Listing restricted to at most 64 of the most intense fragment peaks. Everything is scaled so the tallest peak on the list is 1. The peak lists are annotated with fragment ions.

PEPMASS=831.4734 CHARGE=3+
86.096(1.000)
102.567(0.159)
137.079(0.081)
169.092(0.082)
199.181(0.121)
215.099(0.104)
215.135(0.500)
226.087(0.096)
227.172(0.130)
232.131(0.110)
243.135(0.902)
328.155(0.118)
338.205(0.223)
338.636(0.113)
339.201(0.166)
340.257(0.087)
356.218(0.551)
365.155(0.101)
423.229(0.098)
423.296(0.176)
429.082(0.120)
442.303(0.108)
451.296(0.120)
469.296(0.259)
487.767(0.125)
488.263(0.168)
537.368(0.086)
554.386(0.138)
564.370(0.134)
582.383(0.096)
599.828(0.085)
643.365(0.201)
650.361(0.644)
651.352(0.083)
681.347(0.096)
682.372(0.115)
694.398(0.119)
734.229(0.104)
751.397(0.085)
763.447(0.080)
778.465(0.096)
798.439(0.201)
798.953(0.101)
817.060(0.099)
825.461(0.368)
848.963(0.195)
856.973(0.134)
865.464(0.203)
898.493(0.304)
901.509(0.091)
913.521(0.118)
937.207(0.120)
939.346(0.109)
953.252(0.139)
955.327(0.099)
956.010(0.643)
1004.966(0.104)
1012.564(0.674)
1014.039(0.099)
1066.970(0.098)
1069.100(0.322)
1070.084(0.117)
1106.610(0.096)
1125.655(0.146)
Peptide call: unassigned

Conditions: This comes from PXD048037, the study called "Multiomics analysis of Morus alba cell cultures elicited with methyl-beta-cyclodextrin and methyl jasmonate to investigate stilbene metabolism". Sample origin: Morus alba. Sample details: material: suspension culture cells; extract: total protein, phenol extraction, tryptic digest. The enzyme used for digestion was trypsin. Spectra were recorded on 6550 iFunnel Q-TOF LC/MS using CID fragmentation.